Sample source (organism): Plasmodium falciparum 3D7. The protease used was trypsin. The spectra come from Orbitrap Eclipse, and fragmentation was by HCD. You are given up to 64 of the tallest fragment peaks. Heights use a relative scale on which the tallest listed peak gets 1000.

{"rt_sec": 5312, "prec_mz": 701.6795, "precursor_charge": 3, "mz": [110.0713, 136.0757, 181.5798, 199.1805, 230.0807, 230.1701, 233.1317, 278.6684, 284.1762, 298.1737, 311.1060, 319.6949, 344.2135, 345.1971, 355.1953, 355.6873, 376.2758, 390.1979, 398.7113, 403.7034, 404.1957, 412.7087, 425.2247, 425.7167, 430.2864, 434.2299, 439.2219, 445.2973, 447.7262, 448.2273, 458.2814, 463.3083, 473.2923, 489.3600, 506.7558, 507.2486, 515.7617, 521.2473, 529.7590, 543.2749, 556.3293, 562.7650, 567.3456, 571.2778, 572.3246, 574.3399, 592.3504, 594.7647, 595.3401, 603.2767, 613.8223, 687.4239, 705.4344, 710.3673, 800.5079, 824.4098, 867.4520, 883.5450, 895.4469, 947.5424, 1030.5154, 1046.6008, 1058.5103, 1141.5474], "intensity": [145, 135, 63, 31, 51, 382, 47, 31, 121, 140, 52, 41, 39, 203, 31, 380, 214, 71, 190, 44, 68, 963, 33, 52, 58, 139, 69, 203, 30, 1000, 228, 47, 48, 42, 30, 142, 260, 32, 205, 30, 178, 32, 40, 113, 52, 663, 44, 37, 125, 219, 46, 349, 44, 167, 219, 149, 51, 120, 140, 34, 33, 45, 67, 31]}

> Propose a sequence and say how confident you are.
[TMT6plex]-DLHDNAYM[Oxidation]LIES[Phospho]K[TMT6plex]
ID confidence: 99%
Next best: n/a

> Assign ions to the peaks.
b6++ (448.2273); b5++ (412.7087); y3-H3PO4 (574.3399); cleaved tag (230.1701); b4++ (355.6873); y4-H3PO4 (687.4239); b2 (458.2814); b8++ (603.2767); y5-H3PO4 (800.5079); y1 (376.2758); b7++ (529.7590); y2-H3PO4 (445.2973); b1 (345.1971); b4 (710.3673); b5 (824.4098); immonium H (110.0713); b6 (895.4469); b3++ (298.1737); immonium Y (136.0757); b3 (595.3401); b6-H2O++ (439.2219); b5-NH3++ (404.1957); b7 (1058.5103); a2 (430.2864); internal YM[Oxidation] (311.1060); a6 (867.4520); b5-H2O++ (403.7034); a3 (567.3456); y4-H3PO4++ (344.2135); b8-NH3++ (594.7647); y6-H3PO4 (947.5424); a7 (1030.5154); b7-NH3++ (521.2473); b8-CH4SO (1141.5474); y2 (543.2749)

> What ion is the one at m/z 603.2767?
What appears at m/z 603.2767 is b8++, namely the first 8 residues (DLHDNAYM), charge 2+.

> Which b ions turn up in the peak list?
b1, b2, b3, b4, b5, b6, b7 and b8.

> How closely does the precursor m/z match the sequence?
Theoretical m/z = 701.6793, thus error = +0.3 ppm.

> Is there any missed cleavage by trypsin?
No, none.